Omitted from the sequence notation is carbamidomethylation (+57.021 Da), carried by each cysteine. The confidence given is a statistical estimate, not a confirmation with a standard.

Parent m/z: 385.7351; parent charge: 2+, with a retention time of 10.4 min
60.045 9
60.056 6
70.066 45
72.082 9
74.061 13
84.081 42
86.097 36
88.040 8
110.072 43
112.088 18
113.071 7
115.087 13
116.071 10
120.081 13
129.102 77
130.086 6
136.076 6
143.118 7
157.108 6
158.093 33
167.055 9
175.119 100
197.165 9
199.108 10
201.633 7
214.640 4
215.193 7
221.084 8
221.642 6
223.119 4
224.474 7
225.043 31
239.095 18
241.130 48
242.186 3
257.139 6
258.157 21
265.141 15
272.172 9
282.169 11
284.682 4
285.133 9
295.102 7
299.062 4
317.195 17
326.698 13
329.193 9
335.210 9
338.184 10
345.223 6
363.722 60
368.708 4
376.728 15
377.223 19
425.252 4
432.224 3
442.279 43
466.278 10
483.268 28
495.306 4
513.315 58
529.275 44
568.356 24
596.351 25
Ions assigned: 175.119 (y1 +R), 345.223 (y3 +GL), 442.279 (y4 +P), 221.642 (y4²⁺), 513.315 (y5 +A), 335.210 (y6²⁺ +R), 258.157 (b2 +TR), 329.193 (b3 +A), 483.268 (b5 +PG), 596.351 (b6 +L), 157.108 (y1-H2O), 158.093 (y1-NH3), 425.252 (y4-NH3), 326.698 (y6-NH3²⁺), 241.130 (b2-NH3), 74.061 (a1), 568.356 (a6), 376.728 (precursor-H2O²⁺), 377.223 (precursor-NH3²⁺), 70.066 (immonium P), 86.097 (immonium L/I), 112.088 (immonium R-NH3)
Assignment: TRAPGLR
Estimated confidence: 0.99
PTMs: none | Chemical formula: C32H59N13O9 | Precursor error: -0.3 ppm | Intensity explained: 50% | Bonds covered: 6 of 6 | Source protein: Short-chain dehydrogenase/reductase (FRAAL3422, Q0RK92) | Neutral mass: 769.456 Da | Order taken from the database: none

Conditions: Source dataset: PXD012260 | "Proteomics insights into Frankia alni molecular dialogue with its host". Organism: Frankia alni ACN14a. Recorded for this sample: strain: ACN14a. Cleavage enzyme: trypsin. Acquired on Q Exactive.